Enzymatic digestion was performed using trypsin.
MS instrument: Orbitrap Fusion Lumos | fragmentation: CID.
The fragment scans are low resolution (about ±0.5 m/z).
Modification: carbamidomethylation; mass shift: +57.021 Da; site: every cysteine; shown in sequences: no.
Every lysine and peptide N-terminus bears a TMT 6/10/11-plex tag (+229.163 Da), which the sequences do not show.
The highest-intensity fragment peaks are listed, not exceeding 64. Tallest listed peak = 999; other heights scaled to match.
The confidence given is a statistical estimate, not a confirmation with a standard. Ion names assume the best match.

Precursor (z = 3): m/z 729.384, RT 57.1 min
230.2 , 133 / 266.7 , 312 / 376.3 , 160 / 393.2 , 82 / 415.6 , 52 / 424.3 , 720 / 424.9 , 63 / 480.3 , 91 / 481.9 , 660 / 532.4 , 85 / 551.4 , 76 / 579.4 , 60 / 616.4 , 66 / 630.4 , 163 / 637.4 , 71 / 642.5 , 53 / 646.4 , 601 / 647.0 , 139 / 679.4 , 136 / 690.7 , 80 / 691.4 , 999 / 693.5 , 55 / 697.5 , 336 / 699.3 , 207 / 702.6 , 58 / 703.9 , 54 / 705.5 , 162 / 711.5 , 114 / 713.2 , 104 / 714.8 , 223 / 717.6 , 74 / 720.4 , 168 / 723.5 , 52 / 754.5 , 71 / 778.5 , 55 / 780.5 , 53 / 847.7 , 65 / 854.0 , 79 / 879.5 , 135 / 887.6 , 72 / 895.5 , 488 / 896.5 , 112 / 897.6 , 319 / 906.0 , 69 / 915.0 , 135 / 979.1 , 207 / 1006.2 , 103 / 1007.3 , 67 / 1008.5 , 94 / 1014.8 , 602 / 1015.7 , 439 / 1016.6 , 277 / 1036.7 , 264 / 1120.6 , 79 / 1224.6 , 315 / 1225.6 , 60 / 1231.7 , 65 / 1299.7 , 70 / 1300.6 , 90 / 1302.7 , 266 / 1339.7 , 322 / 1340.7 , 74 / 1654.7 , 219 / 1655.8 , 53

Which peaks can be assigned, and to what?
376.3	y1
532.4	y2
266.7	y2++
847.7	y5
424.3	y5++
481.9	y6++
646.4	y9++
703.9	y10++
754.5	y11++
854.0	y13++
897.6	y14++
393.2	b1
480.3	b2
551.4	b3
679.4	b4
780.5	b5
895.5	b6
1008.5	b7
1224.6	b9
1339.7	b10
1654.7	b13
906.0	b14++
630.4	y3-NH3
637.4	y9-H2O++
723.5	precursor-H2O+++
896.5	b6 13C
1225.6	b9 13C
1340.7	b10 13C
1655.8	b13 13C

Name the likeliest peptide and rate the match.
YSAQTDITDDSLDRK - 99%

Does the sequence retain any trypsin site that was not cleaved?
It contains 1, located after R14.